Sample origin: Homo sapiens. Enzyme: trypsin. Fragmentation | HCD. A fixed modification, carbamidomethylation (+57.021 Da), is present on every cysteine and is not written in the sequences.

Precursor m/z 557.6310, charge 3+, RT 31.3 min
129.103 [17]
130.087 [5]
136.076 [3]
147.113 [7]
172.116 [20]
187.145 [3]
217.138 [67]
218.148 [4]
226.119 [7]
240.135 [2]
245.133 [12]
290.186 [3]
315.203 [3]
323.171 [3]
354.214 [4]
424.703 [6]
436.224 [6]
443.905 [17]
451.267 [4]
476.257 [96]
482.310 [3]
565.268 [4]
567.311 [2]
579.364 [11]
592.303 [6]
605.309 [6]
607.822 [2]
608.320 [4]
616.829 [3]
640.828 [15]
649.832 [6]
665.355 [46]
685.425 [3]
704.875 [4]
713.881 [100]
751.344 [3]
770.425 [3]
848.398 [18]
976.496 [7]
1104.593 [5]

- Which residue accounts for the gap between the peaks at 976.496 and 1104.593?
  It works out to 128.097, which fits lysine (K) (residue mass 128.095).

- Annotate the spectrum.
  y1 +K at 147.113, y2 +A at 218.148, y4 +SM at 436.224, y5 +E at 565.268, y6 +W at 751.344, y7 +P at 848.398, y7++ at 424.703, y8 +K at 976.496, y9 +K at 1104.593, y10++ +Q at 616.829, y11++ +P at 665.355, y11+++ at 443.905, y12++ +P at 713.881, y12+++ at 476.257, y13++ +L at 770.425, b2 +ML at 245.133, y1-H2O at 129.103, y1-NH3 at 130.087, y10-H2O++ at 607.822, y10-NH3++ at 608.320, y12-H2O++ at 704.875, a2 at 217.138, internal PQ at 226.119, internal PPQ at 323.171, internal PQK at 354.214, internal PPQK at 451.267, internal PQKK at 482.310, internal PPQKK at 579.364

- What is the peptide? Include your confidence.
  1) MLPPQKKPWESMAK (very high)